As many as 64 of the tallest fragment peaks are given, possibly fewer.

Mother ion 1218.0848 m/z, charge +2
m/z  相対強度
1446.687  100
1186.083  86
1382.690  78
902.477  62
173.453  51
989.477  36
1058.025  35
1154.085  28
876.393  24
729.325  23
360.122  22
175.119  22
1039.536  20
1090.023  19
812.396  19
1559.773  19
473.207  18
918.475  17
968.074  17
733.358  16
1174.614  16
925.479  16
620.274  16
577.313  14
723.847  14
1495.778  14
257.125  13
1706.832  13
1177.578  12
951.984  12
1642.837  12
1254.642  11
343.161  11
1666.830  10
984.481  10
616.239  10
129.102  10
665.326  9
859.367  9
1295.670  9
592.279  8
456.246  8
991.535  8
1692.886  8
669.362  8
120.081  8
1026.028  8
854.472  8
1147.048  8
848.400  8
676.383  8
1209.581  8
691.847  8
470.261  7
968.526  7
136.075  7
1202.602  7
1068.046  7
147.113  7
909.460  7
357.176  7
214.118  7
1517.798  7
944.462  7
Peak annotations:
  175.119 y1+
  577.313 y5+
  676.383 y6+
  902.477 y8+
  1039.536 y9+
  1202.602 y10+
  1446.687 y12+
  723.847 y12++
  1559.773 y13+
  1706.832 y14+
  1090.023 y18++
  1147.048 y19++
  257.125 b3+
  616.239 b6+
  729.325 b7+
  876.393 b8+
  989.477 b9+
  1382.690 y12-CH4SO+
  691.847 y12-CH4SO++
  1495.778 y13-CH4SO+
  1642.837 y14-CH4SO+
  1058.025 y18-CH4SO++
  665.326 b7-CH4SO+
  812.396 b8-CH4SO+
  859.367 b8-NH3+
  925.479 b9-CH4SO+
  848.400 a8+
  1186.083 precursor-CH4SO++
  360.122 internal PDM(ox)
  473.207 internal PDM(ox)L
  620.274 internal PDM(ox)LF
  733.358 internal PDM(ox)LFL
  120.081 immonium F
  136.075 immonium Y
Shortlist:
* AANPDM(ox)LFLPM(ox)YHPEVSMIAR	0.99
PTMs: oxidation on M6 and oxidation on M11; Molecular formula: C108H167N27O31S3; Calculated mass: 2434.1483 Da; Precursor error: +2.8 ppm; Matched intensity: 70%; Measured neutral mass: 2434.155 Da

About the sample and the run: Species in the dataset: Sulfurospirillum multivorans and Sulfurospirillum cavolei NBRC 109482. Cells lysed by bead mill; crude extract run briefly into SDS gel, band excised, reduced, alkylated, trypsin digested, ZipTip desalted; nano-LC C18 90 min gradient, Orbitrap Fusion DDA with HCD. Sample conditions: material: cells; extract: crude extract, short SDS gel cleanup. Cleavage enzyme: trypsin. MS/MS on Orbitrap Fusion, fragmentation by HCD.